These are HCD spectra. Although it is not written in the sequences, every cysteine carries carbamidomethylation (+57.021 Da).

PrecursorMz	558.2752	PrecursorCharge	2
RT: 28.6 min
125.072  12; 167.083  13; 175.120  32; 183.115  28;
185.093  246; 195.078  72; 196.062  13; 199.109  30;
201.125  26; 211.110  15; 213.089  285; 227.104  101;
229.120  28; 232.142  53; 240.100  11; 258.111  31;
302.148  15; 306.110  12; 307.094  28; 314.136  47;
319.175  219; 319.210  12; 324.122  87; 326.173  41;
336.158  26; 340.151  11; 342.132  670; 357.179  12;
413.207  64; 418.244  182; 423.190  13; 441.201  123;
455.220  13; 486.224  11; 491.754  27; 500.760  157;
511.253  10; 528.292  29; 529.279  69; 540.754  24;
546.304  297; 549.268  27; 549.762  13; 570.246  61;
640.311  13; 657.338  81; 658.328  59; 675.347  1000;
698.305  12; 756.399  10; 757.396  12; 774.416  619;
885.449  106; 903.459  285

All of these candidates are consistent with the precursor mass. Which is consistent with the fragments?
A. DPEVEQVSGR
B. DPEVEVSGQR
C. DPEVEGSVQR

Result: A, DPEVEQVSGR. How many b and y ions does each candidate match? 14 for A, 10 for B and 10 for C.

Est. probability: 0.99
Peak assignments:
175.12 y1
232.14 y2
319.18 y3
418.24 y4
546.30 y5
675.35 y6
774.42 y7
903.46 y8
500.76 y9++
213.09 b2
342.13 b3
441.20 b4
570.25 b5
698.31 b6
302.15 y3-NH3
528.29 y5-H2O
529.28 y5-NH3
657.34 y6-H2O
756.40 y7-H2O
757.40 y7-NH3
885.45 y8-H2O
491.75 y9-H2O++
195.08 b2-H2O
324.12 b3-H2O
423.19 b4-H2O
185.09 a2
314.14 a3
413.21 a4
549.27 precursor-H2O++
549.76 precursor-NH3++
199.11 PE-CO internal
201.13 EV-CO internal
211.11 EV-H2O internal
227.10 PE internal
229.12 EV internal
240.10 EQ-H2O internal
258.11 EQ internal
326.17 PEV internal
357.18 VEQ internal
455.22 PEVE internal
486.22 EVEQ internal